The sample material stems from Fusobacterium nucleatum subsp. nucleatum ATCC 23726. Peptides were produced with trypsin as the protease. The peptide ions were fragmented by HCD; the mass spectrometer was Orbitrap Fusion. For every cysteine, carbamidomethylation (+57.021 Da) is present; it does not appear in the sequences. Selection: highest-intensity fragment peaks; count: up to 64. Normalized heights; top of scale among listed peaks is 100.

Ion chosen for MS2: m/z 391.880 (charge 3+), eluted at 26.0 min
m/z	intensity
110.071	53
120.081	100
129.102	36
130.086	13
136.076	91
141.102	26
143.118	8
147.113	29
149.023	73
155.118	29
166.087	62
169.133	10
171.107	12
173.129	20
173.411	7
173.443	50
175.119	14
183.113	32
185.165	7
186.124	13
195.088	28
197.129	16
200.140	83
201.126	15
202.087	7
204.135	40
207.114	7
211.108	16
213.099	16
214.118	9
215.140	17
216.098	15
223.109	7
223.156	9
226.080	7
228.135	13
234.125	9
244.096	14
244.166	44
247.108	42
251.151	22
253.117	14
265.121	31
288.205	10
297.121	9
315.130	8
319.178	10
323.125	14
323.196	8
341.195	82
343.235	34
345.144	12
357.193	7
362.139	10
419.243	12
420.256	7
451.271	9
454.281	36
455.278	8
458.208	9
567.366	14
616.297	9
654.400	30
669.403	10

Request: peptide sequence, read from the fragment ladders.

The precursor at m/z 391.880 with charge 3+ has a neutral mass of 1172.618 Da.

y ions in order from the C-terminus, measured from water plus a proton (19.018):
y1 147.113: +128.095 = K
y2 204.135: +57.022 = G
y3 341.195: +137.060 = H
y4 454.281: +113.086 = L/I
y5 567.366: +113.085 = L/I
y6 654.400: +87.034 = S
From the last y ion up to MH+: 519.23 = unidentified residues

What the steps support is [519.23]SLLHGK; they leave the rest open. L is written for L/I.

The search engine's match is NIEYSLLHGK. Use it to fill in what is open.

519.23 = NIEY (calculated 519.233)
The peptide's calculated mass is 1172.619 Da.

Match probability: 0.99
Interpreted peaks: [(147.113, "y_1"), (204.135, "y_2"), (341.195, "y_3"), (454.281, "y_4"), (567.366, "y_5"), (654.400, "y_6"), (228.135, "b_2"), (129.102, "y_1-H2O"), (130.086, "y_1-NH3"), (186.124, "y_2-H2O"), (211.108, "b_2-NH3"), (200.140, "a_2"), (451.271, "SLLH internal"), (110.071, "imm. H"), (136.076, "imm. Y")]